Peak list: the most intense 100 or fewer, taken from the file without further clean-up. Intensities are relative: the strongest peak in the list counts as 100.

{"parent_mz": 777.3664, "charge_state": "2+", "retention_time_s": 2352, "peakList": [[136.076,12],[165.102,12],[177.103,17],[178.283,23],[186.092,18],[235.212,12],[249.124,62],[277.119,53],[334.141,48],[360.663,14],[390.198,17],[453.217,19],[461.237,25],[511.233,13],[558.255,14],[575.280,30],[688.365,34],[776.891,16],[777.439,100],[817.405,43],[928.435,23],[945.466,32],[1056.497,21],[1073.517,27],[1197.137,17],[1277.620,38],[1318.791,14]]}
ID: FEGFQQELNANEK [secure, 99%]
Precursor error: +1.6 ppm; Intensity explained: 62%; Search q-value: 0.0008
What each peak is: y(3) 390.20, y(4) 461.24, y(5) 575.28, y(6) 688.37, y(7) 817.41, y(8) 945.47, y(9) 1073.52, y(11) 1277.62, b(2) 277.12, b(3) 334.14, y(5)-NH3 558.26, y(8)-NH3 928.44, y(9)-NH3 1056.50, a(2) 249.12

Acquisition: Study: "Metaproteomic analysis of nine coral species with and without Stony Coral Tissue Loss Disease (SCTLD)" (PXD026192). Recorded for this sample: organism: Pseudodiploria strigosa; material: coral nubbin (tissue with skeleton). Protease for the digest: trypsin. The instrument was Orbitrap Fusion Lumos.